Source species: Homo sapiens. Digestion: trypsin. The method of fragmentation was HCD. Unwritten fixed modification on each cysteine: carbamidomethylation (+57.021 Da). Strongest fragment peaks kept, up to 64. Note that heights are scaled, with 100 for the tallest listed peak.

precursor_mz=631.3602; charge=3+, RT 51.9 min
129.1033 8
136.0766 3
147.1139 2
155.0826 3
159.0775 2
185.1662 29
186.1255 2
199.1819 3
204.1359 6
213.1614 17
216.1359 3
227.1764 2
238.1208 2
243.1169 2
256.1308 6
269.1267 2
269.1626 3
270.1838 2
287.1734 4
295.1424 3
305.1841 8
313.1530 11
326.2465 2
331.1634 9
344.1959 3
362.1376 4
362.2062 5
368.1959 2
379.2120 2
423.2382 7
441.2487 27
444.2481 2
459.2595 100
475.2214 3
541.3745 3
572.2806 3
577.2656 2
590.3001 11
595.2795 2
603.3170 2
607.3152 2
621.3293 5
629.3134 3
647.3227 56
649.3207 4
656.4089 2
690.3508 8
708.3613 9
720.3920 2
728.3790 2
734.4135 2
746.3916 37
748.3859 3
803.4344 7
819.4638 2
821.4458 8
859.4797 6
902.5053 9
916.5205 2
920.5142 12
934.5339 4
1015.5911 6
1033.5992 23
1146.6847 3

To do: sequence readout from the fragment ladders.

The precursor m/z of 631.3602 at charge 3+ translates to a neutral mass of 1891.059 Da.

The y ladder begins at 19.018 (water plus a proton) and is read from the C-terminus:
y1 147.1139: +128.0961 = K
y2 204.1359: +57.0220 = G
y3 305.1841: +101.0482 = T
y4 362.2062: +57.0221 = G
y5 459.2595: +97.0533 = P
y6 590.3001: +131.0406 = M
y7 647.3227: +57.0226 = G
y8 746.3916: +99.0689 = V
y9 859.4797: +113.0881 = L/I
The whole peptide (MH+) lies 1032.59 above the last y ion, matching an open gap

Start at 1.007 (a proton) and follow the b series from the N-terminus:
b2 213.1614: +212.1541 = a gap that may be L/I + V (this step gives no order)
b3 326.2465: +113.0851 = L/I
b5 541.3745: +215.1280 = a gap that may be K + S (this step gives no order)
b6 656.4089: +115.0344 = D
b7 819.4638: +163.0549 = Y
b8 920.5142: +101.0504 = T
b9 1033.5992: +113.0850 = L/I
b10 1146.6847: +113.0855 = L/I

So far the sequence reads <212.1541>L<215.1280>DYTLLVGMPGTGK, with masses in place of the unread parts. Any L could be I.

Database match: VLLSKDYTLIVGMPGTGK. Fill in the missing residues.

212.1541 = VL (calculated 212.152)
215.1280 = SK (calculated 215.127)
The peptide's calculated mass is 1891.049 Da.

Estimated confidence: 0.99
Identified fragments: 129.1033: y1-H2O | 136.0766: imm. Y | 147.1139: y1 | 155.0826: internal PG | 159.0775: internal GT | 185.1662: a2 | 186.1255: y2-H2O | 199.1819: internal LL-CO | 204.1359: y2 | 213.1614: b2 | 216.1359: internal SK | 227.1764: internal LL | 238.1208: internal PGT-H2O | 256.1308: internal PGT | 270.1838: internal IVG | 287.1734: y3-H2O | 305.1841: y3 | 313.1530: internal PGTG | 326.2465: b3 | 331.1634: internal SKD | 344.1959: y4-H2O | 362.2062: y4 | 441.2487: y5-H2O | 444.2481: internal LSKD | 459.2595: y5 | 541.3745: b5 | 590.3001: y6 | 629.3134: y7-H2O | 647.3227: y7 | 656.4089: b6 | 728.3790: y8-H2O | 746.3916: y8 | 819.4638: b7 | 859.4797: y9 | 902.5053: b8-H2O | 920.5142: b8 | 1015.5911: b9-H2O | 1033.5992: b9 | 1146.6847: b10